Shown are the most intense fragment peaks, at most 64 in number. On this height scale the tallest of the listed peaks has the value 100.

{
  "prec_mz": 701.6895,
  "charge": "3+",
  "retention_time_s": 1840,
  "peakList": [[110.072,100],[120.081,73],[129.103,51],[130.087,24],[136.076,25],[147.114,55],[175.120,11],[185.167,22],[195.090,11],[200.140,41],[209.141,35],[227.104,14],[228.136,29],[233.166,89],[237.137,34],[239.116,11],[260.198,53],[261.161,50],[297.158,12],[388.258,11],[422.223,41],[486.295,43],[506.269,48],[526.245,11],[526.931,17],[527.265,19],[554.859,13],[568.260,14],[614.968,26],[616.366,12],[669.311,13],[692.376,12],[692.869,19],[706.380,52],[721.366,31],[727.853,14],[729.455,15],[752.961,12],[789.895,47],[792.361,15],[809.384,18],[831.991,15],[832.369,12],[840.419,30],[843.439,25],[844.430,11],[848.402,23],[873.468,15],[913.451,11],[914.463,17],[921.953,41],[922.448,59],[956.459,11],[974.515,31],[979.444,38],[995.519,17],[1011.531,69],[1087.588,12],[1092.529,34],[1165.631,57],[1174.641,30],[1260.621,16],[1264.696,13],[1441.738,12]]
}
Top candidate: FIYTHGEMLPAHGYPELK - 0.99
Modified residues: none; Elemental formula: C99H143N23O26S; Calculated mass: 2102.0295 Da; Share of listed intensity explained: 66%; Bonds covered: 13 of 17; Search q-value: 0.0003; Source protein: Hydroxylamine reductase (hcp, A0A4P6I3Q1); Protein positions: 257-274; Precursor neutral mass: 2102.047 Da; Peptide ends: one end was not made by the enzyme
Identified fragments: y1 (147.114); y2 (260.198); y4 (486.295); y6 (706.380); y7 (843.439); y7^2+ (422.223); y9 (1011.531); y9^2+ (506.269); y13^2+ (721.366); y14^2+ (789.895); y15^2+ (840.419); y16^2+ (921.953); y16^3+ (614.968); b2 (261.161); b7 (848.402); b8 (979.444); b9 (1092.529); b11 (1260.621); b13^2+ (727.853); b14^2+ (809.384); y1-H2O (129.103); y1-NH3 (130.087); a2 (233.166); int. HG (195.090); int. PE (227.104); int. TH (239.116); int. PAHGY (526.245); immonium H (110.072); immonium F (120.081); immonium Y (136.076); y16^2+ isotope (922.448)

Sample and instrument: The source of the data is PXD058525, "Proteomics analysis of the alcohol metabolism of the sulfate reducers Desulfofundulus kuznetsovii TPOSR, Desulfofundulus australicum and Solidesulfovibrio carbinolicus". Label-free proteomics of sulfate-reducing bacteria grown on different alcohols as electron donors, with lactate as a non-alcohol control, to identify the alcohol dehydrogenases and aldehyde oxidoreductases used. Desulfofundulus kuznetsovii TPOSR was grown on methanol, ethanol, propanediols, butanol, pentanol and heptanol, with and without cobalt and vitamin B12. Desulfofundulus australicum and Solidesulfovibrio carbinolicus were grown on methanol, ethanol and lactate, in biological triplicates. The peptides result from digestion with trypsin. Spectra were acquired by HCD fragmentation; the instrument was Orbitrap Exploris 480.